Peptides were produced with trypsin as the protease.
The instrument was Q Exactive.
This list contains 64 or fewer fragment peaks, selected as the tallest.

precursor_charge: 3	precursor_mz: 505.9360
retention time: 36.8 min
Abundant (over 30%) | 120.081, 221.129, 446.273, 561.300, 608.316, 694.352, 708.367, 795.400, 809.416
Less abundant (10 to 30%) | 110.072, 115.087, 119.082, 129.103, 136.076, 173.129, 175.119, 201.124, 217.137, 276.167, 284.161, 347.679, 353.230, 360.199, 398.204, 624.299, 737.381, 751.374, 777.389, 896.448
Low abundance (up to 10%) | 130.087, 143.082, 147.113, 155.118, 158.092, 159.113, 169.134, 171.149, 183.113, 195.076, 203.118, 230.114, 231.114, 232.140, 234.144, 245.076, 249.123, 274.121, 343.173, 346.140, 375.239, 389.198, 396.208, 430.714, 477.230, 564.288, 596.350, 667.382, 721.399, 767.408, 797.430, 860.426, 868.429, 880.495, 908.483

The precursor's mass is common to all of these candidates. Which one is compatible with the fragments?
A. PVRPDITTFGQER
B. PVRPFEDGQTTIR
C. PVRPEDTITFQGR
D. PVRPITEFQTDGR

Candidate C: PVRPEDTITFQGR.

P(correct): 99%
Assigned peaks: 120.081 imm(F); 158.092 y1-NH3; 169.134 a2; 175.119 y1; 232.140 y2; 343.173 y3-NH3; 347.679 b6 2+; 353.230 b3; 360.199 y3; 389.198 b7-H2O 2+; 398.204 b7 2+; 608.316 y5; 694.352 b6; 721.399 y6; 767.408 a7; 777.389 b7-H2O; 795.400 b7; 880.495 a8; 908.483 b8